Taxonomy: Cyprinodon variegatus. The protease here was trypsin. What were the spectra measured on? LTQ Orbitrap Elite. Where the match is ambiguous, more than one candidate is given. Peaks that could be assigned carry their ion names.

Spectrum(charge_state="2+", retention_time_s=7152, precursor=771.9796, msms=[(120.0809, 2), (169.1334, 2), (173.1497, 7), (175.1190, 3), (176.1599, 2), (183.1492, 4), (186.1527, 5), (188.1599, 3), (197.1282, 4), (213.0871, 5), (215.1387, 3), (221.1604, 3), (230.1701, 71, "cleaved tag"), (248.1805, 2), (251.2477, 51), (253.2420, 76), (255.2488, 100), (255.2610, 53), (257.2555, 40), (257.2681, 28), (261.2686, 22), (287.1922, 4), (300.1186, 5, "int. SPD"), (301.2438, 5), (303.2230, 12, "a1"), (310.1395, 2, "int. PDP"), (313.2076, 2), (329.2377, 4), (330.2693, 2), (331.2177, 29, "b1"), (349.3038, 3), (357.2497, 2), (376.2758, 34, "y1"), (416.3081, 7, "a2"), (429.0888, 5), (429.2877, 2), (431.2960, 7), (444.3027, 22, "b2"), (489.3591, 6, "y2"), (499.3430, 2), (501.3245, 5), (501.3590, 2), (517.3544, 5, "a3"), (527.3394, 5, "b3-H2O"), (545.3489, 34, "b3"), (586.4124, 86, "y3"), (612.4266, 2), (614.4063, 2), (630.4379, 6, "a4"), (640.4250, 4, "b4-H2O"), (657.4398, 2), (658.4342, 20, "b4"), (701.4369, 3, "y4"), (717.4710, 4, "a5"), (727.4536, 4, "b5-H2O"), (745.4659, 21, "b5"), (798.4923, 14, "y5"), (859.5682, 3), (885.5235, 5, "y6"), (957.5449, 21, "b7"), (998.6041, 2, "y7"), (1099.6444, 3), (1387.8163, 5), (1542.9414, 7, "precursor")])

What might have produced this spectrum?
(+229.16)-TLTLSPDPIK(+229.16), near certain